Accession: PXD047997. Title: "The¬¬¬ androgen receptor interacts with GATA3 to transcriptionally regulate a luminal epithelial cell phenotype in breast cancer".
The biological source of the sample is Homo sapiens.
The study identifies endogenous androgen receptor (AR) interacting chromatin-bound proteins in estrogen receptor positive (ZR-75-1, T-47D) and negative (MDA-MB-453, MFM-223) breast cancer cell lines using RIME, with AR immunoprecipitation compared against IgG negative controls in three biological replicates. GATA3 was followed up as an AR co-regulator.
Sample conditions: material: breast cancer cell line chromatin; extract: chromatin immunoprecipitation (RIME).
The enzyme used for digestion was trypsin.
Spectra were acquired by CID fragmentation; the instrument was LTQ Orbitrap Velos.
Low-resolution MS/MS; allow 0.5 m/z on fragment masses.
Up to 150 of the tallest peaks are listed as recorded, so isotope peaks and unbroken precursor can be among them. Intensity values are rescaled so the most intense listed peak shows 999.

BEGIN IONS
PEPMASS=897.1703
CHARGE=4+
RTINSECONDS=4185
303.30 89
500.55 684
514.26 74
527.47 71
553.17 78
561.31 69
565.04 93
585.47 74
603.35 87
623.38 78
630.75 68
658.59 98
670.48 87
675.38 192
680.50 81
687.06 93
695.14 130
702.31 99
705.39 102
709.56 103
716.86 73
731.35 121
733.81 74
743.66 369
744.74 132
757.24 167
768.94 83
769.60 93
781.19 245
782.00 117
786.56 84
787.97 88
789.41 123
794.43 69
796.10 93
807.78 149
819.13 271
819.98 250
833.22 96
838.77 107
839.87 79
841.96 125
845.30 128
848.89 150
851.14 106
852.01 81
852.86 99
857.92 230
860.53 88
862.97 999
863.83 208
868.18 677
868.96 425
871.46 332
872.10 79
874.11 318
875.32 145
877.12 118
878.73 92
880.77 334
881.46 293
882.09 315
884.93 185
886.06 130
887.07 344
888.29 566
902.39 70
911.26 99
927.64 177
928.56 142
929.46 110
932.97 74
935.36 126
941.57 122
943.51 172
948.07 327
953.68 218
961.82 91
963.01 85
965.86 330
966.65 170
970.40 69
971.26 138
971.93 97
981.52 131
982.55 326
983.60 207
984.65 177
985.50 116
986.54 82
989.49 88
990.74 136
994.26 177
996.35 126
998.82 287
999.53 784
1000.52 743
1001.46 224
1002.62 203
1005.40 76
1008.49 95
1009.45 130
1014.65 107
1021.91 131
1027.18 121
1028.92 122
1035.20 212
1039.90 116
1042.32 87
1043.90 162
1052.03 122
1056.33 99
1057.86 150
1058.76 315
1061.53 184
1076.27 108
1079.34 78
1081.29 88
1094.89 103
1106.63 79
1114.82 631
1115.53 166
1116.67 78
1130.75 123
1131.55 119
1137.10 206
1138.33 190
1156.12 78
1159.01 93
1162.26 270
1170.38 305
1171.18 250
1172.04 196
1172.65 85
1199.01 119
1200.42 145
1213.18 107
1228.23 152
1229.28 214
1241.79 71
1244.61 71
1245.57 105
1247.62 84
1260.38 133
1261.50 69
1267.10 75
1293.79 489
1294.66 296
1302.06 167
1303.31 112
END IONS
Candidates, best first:
1. ADAQQN(deam)KFNKDQQSAFYEILNMPN(deam)LNEEQR: 15%
2. ADAQQN(deam)KFNKDQQSAFYEILNMPNLN(deam)EEQR: 15%
3. ADAQ(deam)QNKFNKDQQSAFYEILNMPN(deam)LNEEQR: 10%
4. ADAQQ(deam)NKFNKDQQSAFYEILNMPN(deam)LNEEQR: 10%
Measured neutral mass: 3584.652 Da
Peaks accounted for, taking the likeliest candidate: y2 = 303.30, y4 = 561.31, y5 = 675.38, y10 = 1245.57, y10++ = 623.38, y17++ = 1035.20, b5 = 514.26, b7 = 757.24, b19++ = 1114.82, b19+++ = 743.66, b21++ = 1228.23, b22++ = 1293.79, b22+++ = 862.97, b11-NH3 = 1244.61